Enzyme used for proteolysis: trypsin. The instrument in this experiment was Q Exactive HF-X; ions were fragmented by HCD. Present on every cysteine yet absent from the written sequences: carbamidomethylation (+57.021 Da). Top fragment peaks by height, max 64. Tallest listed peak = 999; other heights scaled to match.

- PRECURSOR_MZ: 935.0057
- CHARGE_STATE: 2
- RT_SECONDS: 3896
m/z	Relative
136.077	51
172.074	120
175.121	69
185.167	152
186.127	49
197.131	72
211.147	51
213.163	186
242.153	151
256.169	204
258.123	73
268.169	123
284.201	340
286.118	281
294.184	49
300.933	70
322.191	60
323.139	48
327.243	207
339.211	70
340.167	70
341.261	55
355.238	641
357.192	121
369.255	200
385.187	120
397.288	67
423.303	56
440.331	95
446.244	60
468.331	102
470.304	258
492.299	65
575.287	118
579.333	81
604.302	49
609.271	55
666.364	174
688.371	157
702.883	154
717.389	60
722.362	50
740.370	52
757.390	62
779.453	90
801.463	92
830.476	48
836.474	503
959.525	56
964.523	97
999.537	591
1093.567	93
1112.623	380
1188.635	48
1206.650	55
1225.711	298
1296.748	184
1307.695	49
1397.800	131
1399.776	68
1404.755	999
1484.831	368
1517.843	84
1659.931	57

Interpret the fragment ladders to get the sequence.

Precursor neutral mass is 1867.997 Da (m/z 935.0057, charge state 2+).

Stepping through the y ions from the C-terminus, beginning from water plus a proton (19.018):
y1 175.121: +156.103 = R
y2 322.191: +147.070 = F
y4 492.299: +170.108 = possibly A + V, or G + L/I (order not shown)
y5 579.333: +87.034 = S
y6 666.364: +87.031 = S
y7 779.453: +113.089 = L/I
y8 836.474: +57.021 = G
y9 999.537: +163.063 = Y
y10 1112.623: +113.086 = L/I
y11 1225.711: +113.088 = L/I
y12 1296.748: +71.037 = A
y13 1397.800: +101.052 = T
y14 1484.831: +87.031 = S
MH+ - last y ion: 384.17 = an unassigned stretch

b ladder as read from the N-terminus, with a proton (1.007) as the base:
b2 172.074: +171.067 = possibly G + N (order not shown)
b3 286.118: +114.044 = N
b4 385.187: +99.069 = V
b(n) 757.390: +372.203 = an unassigned stretch

These steps get as far as {171.067}NVSTALLYGLSS{170.108}FR, leaving the gaps open. Mass does not tell L from I, so L stands for either.

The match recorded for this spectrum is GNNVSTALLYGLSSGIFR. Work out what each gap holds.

GN accounts for the 171.067 gap (calc. 171.064).
GI accounts for the 170.108 gap (calc. 170.106).
Total: 1867.979 Da calculated, 1867.997 Da from the precursor.

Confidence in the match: high, 99%
What each peak is: 175.121 -> y1, 322.191 -> y2, 492.299 -> y4, 579.333 -> y5, 666.364 -> y6, 779.453 -> y7, 836.474 -> y8, 999.537 -> y9, 1112.623 -> y10, 1225.711 -> y11, 1296.748 -> y12, 1397.800 -> y13, 1484.831 -> y14, 172.074 -> b2, 286.118 -> b3, 385.187 -> b4, 757.390 -> b8, 740.370 -> b8-17, 258.123 -> a3, 357.192 -> a4, 136.077 -> immonium Y